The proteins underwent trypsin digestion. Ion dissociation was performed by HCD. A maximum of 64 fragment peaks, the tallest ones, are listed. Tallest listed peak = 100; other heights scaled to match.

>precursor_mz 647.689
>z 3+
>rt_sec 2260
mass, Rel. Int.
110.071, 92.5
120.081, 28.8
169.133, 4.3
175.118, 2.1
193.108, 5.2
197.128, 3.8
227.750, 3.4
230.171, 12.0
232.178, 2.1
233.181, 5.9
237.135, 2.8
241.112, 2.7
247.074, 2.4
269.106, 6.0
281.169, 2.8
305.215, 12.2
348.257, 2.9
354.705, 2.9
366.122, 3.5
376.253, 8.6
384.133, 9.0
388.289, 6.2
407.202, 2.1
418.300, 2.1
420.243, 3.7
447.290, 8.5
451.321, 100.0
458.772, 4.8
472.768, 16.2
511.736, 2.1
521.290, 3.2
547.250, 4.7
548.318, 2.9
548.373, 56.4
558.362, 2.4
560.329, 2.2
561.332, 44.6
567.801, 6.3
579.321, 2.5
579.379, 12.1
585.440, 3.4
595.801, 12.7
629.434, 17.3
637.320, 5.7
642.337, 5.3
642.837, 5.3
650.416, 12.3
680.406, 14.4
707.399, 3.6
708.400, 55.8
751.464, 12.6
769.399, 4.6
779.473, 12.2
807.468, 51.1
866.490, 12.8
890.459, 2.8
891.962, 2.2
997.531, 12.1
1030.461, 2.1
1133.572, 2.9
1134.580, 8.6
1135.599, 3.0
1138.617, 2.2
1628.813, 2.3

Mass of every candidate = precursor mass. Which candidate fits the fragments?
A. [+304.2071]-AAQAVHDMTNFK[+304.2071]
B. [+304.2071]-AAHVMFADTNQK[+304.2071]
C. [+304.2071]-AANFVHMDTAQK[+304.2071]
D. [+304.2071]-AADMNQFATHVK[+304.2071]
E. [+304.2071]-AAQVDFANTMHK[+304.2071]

[+304.2071]-AANFVHMDTAQK[+304.2071], candidate C. Counting the matched b and y ions gives 5 for A, 4 for B, 14 for C, 3 for D and 3 for E.

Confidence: confident
Peak identities:
451.321: y1
110.071: imm(H)
708.400: b4
807.468: b5
561.332: b3
120.081: imm(F)
472.768: b6++
680.406: a4
866.490: y5
595.801: b8++
751.464: y4
650.416: y3
305.215: tag ion
779.473: a5
997.531: y6
579.379: y2
384.133: int HMD
376.253: b1
447.290: b2
567.801: y7++
269.106: int HM
637.320: b9-H2O++
348.257: a1
237.135: int VH
241.112: int HM-CO
247.074: int MD